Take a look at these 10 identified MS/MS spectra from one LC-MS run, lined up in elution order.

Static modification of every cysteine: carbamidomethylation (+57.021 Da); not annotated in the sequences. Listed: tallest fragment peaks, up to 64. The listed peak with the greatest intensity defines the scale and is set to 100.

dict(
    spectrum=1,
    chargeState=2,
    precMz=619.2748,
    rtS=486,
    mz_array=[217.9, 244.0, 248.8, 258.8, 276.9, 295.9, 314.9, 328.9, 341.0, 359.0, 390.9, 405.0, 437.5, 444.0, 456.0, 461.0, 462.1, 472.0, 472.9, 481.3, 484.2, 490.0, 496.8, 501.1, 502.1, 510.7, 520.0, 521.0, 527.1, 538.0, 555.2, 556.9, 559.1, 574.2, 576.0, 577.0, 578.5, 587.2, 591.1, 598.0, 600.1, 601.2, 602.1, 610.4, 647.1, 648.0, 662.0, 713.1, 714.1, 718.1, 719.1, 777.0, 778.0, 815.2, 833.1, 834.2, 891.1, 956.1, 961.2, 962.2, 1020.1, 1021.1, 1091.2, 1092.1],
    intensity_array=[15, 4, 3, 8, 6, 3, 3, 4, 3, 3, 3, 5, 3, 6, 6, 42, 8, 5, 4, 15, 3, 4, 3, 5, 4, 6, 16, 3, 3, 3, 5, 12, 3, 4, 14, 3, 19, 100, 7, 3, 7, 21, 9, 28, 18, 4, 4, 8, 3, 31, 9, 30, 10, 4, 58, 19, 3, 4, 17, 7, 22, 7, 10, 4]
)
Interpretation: M[Oxidation]EKDAADNEAK
Conf.: 99%
Annotated peaks: {"217.9": "y2", "461.0": "y4", "576.0": "y5", "647.1": "y6", "718.1": "y7", "833.1": "y8", "961.2": "y9", "481.3": "y9++", "276.9": "b2", "405.0": "b3", "520.0": "b4", "591.1": "b5", "662.0": "b6", "777.0": "b7", "891.1": "b8", "1020.1": "b9", "1091.2": "b10", "328.9": "y3-H2O", "444.0": "y4-NH3", "559.1": "y5-NH3", "815.2": "y8-H2O", "258.8": "b2-H2O", "248.8": "a2", "462.1": "y4 M+1", "521.0": "b4 M+1", "577.0": "y5 M+1", "648.0": "y6 M+1", "719.1": "y7 M+1", "778.0": "b7 M+1", "834.2": "y8 M+1", "962.2": "y9 M+1", "1021.1": "b9 M+1", "1092.1": "b10 M+1"}

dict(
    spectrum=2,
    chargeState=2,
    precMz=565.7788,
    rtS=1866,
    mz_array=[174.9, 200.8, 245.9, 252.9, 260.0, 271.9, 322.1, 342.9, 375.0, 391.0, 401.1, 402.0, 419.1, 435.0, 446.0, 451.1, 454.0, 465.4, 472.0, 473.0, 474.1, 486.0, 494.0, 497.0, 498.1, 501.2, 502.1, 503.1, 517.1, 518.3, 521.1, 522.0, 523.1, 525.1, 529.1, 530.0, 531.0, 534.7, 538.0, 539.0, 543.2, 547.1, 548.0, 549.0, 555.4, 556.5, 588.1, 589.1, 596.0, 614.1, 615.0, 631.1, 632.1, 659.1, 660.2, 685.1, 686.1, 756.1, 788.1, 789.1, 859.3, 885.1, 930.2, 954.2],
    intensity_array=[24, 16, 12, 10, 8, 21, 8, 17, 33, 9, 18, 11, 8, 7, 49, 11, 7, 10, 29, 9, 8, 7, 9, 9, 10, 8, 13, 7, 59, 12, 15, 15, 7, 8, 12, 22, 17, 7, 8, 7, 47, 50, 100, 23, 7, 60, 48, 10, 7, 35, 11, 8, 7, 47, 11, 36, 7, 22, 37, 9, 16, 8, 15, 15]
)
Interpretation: AEAAEAAAAEAR
Conf.: 99%
Annotated peaks: {"174.9": "y1", "245.9": "y2", "375.0": "y3", "446.0": "y4", "517.1": "y5", "588.1": "y6", "659.1": "y7", "788.1": "y8", "859.3": "y9", "930.2": "y10", "530.0": "y11++", "200.8": "b2", "271.9": "b3", "342.9": "b4", "472.0": "b5", "614.1": "b7", "685.1": "b8", "756.1": "b9", "885.1": "b10", "454.0": "b5-H2O", "525.1": "b6-H2O", "596.0": "b7-H2O", "556.5": "precursor-H2O++", "473.0": "b5 M+1", "589.1": "y6 M+1", "615.0": "b7 M+1", "660.2": "y7 M+1", "686.1": "b8 M+1", "789.1": "y8 M+1"}

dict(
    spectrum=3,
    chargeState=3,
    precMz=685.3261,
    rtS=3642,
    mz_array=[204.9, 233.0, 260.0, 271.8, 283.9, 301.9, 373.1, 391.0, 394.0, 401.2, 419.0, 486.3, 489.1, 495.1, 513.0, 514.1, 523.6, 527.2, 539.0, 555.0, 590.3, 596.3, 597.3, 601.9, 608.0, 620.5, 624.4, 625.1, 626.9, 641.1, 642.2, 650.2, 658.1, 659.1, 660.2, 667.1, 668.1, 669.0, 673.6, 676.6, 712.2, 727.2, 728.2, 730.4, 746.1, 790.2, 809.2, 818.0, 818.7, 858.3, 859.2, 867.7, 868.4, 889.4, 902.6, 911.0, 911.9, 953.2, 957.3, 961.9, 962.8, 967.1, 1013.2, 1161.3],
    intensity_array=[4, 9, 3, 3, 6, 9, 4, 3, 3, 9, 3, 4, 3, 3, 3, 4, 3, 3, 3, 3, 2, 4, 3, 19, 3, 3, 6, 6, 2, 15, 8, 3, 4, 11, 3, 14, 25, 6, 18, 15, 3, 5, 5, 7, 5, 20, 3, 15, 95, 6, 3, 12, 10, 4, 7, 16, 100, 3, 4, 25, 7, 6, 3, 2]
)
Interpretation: MTSVGSQDTTGPMTRDELK
Conf.: 99%
Annotated peaks: {"625.1": "y11++", "790.2": "y14++", "818.7": "y15++", "867.7": "y16++", "911.9": "y17++", "961.9": "y18++", "233.0": "b2", "673.6": "y12-H2O++", "401.2": "b4-H2O"}

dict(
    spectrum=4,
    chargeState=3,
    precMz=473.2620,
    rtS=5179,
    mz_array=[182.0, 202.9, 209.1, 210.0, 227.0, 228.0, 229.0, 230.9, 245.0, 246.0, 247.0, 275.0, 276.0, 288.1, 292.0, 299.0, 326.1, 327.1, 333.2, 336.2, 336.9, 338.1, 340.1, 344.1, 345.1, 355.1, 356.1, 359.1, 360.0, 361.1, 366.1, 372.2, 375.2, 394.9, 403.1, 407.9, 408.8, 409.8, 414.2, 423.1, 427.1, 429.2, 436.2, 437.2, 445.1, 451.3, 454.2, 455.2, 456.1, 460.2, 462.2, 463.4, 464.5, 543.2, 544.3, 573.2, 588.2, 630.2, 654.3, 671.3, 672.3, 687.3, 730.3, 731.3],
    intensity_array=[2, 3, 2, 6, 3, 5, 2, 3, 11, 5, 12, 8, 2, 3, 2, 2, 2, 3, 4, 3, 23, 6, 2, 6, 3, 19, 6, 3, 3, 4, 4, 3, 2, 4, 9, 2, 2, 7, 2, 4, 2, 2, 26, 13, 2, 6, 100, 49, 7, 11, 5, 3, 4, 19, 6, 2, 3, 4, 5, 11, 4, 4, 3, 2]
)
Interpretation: DKGSSLVTGIVDAR
Conf.: 90%
Annotated peaks: {"460.2": "y4", "687.3": "b7"}

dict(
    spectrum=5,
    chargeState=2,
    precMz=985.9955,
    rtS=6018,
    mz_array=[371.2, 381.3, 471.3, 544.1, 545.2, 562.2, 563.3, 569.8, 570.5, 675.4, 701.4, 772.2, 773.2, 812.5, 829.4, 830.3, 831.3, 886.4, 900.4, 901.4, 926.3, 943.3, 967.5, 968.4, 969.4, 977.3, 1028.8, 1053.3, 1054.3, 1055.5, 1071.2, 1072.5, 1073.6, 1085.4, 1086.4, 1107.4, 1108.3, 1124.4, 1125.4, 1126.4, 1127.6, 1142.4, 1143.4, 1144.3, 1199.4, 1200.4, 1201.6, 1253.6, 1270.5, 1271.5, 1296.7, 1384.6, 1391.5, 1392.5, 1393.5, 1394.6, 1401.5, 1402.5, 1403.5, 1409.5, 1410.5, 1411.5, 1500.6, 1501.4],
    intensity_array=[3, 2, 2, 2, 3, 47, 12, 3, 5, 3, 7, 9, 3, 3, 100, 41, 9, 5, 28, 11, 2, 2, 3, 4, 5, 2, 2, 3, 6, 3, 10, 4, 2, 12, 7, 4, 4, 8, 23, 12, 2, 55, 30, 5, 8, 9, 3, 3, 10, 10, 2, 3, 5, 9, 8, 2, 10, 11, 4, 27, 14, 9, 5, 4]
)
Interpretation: GDQVAVMANGQAPGLPNGFK
Conf.: 99%
Annotated peaks: {"562.2": "y5", "829.4": "y8", "900.4": "y9", "1085.4": "y11", "1199.4": "y12", "1270.5": "y13", "1401.5": "y14", "1500.6": "y15", "772.2": "b8", "886.4": "b9", "943.3": "b10", "1071.2": "b11", "1142.4": "b12", "1409.5": "b15", "544.1": "y5-H2O", "1384.6": "y14-NH3", "926.3": "b10-NH3", "1053.3": "b11-H2O", "1054.3": "b11-NH3", "1124.4": "b12-H2O", "1125.4": "b12-NH3", "1391.5": "b15-H2O", "1392.5": "b15-NH3", "563.3": "y5 M+1", "773.2": "b8 M+1", "830.3": "y8 M+1", "901.4": "y9 M+1", "1055.5": "b11-NH3 M+1", "1086.4": "y11 M+1", "1126.4": "b12-NH3 M+1", "1143.4": "b12 M+1", "1393.5": "b15-NH3 M+1", "1402.5": "y14 M+1", "1410.5": "b15 M+1"}

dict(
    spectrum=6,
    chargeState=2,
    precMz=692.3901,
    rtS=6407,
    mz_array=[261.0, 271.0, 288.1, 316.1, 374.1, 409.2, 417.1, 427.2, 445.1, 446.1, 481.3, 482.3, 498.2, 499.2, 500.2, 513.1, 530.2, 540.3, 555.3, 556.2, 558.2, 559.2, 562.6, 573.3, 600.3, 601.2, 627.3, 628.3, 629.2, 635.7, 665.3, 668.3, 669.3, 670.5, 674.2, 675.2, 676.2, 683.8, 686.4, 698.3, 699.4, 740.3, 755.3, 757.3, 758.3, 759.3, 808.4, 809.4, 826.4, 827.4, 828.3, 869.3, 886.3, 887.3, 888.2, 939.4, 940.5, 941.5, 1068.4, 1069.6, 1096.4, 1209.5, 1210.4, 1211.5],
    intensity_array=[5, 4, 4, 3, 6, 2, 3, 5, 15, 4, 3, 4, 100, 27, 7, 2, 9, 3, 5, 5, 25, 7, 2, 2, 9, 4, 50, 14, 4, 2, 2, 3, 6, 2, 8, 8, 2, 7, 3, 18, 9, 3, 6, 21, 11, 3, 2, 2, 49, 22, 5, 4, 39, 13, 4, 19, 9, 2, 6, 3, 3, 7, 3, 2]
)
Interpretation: LAMELQAEPIIR
Conf.: 99%
Annotated peaks: {"498.2": "y4", "627.3": "y5", "698.3": "y6", "826.4": "y7", "939.4": "y8", "600.3": "y10++", "316.1": "b3", "445.1": "b4", "558.2": "b5", "757.3": "b7", "886.3": "b8", "1096.4": "b10", "1209.5": "b11", "271.0": "y2-NH3", "481.3": "y4-NH3", "808.4": "y7-H2O", "427.2": "b4-H2O", "540.3": "b5-H2O", "668.3": "b6-H2O", "669.3": "b6-NH3", "740.3": "b7-NH3", "869.3": "b8-NH3", "417.1": "a4", "530.2": "a5", "446.1": "b4 M+1", "499.2": "y4 M+1", "559.2": "b5 M+1", "628.3": "y5 M+1", "699.4": "y6 M+1", "758.3": "b7 M+1", "827.4": "y7 M+1", "887.3": "b8 M+1", "940.5": "y8 M+1", "1210.4": "b11 M+1"}

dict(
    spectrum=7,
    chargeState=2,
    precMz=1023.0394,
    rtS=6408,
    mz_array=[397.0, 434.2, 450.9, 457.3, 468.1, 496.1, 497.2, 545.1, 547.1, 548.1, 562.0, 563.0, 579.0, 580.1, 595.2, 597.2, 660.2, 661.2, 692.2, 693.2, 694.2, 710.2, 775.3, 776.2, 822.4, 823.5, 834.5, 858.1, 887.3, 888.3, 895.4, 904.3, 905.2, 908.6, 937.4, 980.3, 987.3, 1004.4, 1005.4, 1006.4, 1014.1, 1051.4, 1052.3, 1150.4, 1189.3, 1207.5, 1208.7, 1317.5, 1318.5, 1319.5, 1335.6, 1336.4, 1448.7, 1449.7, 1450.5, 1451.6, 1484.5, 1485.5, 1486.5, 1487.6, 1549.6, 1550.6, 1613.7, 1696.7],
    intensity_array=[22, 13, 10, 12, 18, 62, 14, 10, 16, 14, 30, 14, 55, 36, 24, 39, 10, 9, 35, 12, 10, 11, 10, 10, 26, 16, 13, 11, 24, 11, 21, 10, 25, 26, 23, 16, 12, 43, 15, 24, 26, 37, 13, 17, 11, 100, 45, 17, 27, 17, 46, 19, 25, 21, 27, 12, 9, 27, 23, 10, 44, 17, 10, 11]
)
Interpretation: [Gln->pyro-Glu]-QGNNVTLQGVNDKVYTLAK
Conf.: 99%
Annotated peaks: {"595.2": "y5", "822.4": "y7", "937.4": "y8", "1051.4": "y9", "1150.4": "y10", "1207.5": "y11", "1335.6": "y12", "1448.7": "y13", "1549.6": "y14", "775.3": "y14++", "397.0": "b4", "496.1": "b5", "597.2": "b6", "710.2": "b7", "895.4": "b9", "1450.5": "b14", "1613.7": "b15", "1318.5": "y12-NH3", "579.0": "b6-H2O", "692.2": "b7-H2O", "1696.7": "b16-H2O", "468.1": "a5", "1014.1": "precursor-H2O++", "497.2": "b5 M+1", "823.5": "y7 M+1", "1052.3": "y9 M+1", "1319.5": "y12-NH3 M+1", "1336.4": "y12 M+1", "1449.7": "y13 M+1", "1451.6": "b14 M+1", "1550.6": "y14 M+1"}

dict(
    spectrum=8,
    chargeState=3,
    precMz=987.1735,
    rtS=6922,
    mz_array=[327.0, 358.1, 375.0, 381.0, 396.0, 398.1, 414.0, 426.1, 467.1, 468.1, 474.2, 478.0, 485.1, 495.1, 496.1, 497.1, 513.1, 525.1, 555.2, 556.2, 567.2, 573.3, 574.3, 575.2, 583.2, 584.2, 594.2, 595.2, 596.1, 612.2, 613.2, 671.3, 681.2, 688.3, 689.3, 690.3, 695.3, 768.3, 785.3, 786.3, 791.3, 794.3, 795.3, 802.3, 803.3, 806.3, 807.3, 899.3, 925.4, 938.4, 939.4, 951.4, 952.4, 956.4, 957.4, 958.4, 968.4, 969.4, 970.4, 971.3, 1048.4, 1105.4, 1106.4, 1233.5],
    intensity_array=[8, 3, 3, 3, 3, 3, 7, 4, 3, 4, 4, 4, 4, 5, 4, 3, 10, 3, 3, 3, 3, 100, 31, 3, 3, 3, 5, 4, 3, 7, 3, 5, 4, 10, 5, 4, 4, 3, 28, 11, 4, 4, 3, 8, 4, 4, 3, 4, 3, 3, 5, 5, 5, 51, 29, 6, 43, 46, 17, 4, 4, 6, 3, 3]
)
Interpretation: TVNNDTLTIREGDALLQGGSLTGNGSVEK
Conf.: 90%
Annotated peaks: {"791.3": "y8", "1048.4": "y11", "1233.5": "y13", "956.4": "b18++"}

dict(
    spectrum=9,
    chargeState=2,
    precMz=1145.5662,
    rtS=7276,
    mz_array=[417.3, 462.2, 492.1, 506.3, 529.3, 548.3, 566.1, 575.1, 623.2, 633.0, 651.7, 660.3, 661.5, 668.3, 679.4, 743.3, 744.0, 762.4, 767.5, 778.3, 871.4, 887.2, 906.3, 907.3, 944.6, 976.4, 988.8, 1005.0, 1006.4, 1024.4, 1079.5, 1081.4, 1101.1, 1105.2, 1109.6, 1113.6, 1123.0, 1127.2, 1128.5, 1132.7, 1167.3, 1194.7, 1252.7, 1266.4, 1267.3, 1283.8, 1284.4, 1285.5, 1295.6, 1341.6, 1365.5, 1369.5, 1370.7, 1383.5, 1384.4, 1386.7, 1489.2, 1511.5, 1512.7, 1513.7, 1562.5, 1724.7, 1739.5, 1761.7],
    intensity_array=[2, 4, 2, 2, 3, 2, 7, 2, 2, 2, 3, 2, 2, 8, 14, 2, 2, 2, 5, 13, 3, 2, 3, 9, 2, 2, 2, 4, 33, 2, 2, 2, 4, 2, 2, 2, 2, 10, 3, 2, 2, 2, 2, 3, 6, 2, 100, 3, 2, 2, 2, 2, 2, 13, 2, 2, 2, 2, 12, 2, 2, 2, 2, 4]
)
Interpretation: [Gln->pyro-Glu]-QQPTQLVEVPWNEQTPEQR
Conf.: 90%
Annotated peaks: {"529.3": "y4", "1284.4": "y10", "1383.5": "y11", "1512.7": "y12", "1724.7": "y14", "566.1": "b5", "679.4": "b6", "778.3": "b7", "907.3": "b8", "1006.4": "b9", "1761.7": "b15", "1266.4": "y10-H2O", "1365.5": "y11-H2O", "1386.7": "b12-NH3", "1285.5": "y10 M+1", "1384.4": "y11 M+1", "1513.7": "y12 M+1"}

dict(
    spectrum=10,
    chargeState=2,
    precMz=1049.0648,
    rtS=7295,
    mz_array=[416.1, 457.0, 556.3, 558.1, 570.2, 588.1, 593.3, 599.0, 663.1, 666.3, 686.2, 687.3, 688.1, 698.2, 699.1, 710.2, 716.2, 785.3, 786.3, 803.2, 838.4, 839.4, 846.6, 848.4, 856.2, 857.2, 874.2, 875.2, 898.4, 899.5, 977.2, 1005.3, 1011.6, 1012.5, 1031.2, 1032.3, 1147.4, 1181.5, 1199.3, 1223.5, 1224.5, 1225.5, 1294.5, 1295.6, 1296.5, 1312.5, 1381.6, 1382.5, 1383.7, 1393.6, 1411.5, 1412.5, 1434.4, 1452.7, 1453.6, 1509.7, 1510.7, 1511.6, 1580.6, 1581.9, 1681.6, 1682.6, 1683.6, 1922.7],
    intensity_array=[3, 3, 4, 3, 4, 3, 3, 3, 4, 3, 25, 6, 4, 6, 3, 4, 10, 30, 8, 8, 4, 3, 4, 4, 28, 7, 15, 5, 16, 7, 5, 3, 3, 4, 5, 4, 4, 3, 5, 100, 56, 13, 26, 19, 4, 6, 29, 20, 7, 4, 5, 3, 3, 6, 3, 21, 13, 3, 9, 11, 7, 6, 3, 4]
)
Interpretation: CVGVTAGASAPDILVQNVVAR
Conf.: 99%
Annotated peaks: {"558.1": "y5", "686.2": "y6", "785.3": "y7", "898.4": "y8", "1011.6": "y9", "1223.5": "y11", "1381.6": "y13", "1452.7": "y14", "1509.7": "y15", "1580.6": "y16", "416.1": "b4", "588.1": "b6", "716.2": "b8", "803.2": "b9", "874.2": "b10", "1199.3": "b13", "1312.5": "b14", "1411.5": "b15", "570.2": "b6-H2O", "698.2": "b8-H2O", "856.2": "b10-H2O", "1181.5": "b13-H2O", "1393.6": "b15-H2O", "1294.5": "y12 or b14-H2O", "687.3": "y6 M+1", "786.3": "y7 M+1", "875.2": "b10 M+1", "899.5": "y8 M+1", "1224.5": "y11 M+1", "1382.5": "y13 M+1", "1412.5": "b15 M+1", "1453.6": "y14 M+1", "1510.7": "y15 M+1"}

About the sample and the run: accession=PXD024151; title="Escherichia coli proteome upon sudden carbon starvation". Taxonomy: Escherichia coli. Sample details: material: cells. Digestion protease: trypsin. MS/MS on LTQ Orbitrap Elite, fragmentation by CID. Fragment tolerance: 0.5 m/z.